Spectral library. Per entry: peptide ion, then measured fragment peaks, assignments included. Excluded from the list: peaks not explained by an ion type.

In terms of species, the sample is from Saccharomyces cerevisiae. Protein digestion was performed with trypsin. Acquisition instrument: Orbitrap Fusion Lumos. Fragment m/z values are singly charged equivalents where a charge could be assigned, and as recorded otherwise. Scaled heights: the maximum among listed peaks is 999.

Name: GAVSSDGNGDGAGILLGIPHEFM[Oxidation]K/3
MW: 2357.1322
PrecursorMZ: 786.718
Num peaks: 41
187.107 77 internal-VS
227.175 22 internal-IL
228.134 128 b3
235.119 55 internal-PH
284.196 28 internal-GIL
294.149 20 y2
297.157 28 b4-H2O
299.171 22 internal-GAGI
315.166 64 b4
364.162 50 internal-PHE
377.218 23 y3-CH4SO
402.690 103 y6^2
441.217 43 y3
506.261 26 y4-CH4SO
511.229 42 internal-PHEF
570.261 65 y4
643.318 31 y5-CH4SO
658.267 49 internal-PHEFM[Oxidation]
707.320 60 y5
740.374 414 y6-CH4SO
749.907 21 y14^2
804.372 999 y6
853.458 31 y7-CH4SO
910.479 193 y8-CH4SO
917.457 63 y7
956.467 21 y8-H2O
974.478 466 y8
1023.565 116 y9-CH4SO
1027.418 55 b13-H2O
1045.422 42 b13
1087.562 300 y9
1136.648 134 y10-CH4SO
1140.495 53 b14-H2O
1158.513 40 b14
1200.646 299 y10
1306.756 71 y12-CH4SO
1370.753 123 y12
1498.804 27 y14
1670.862 38 y16
1841.928 55 y18
2131.012 70 y21
Est. probability: 0.99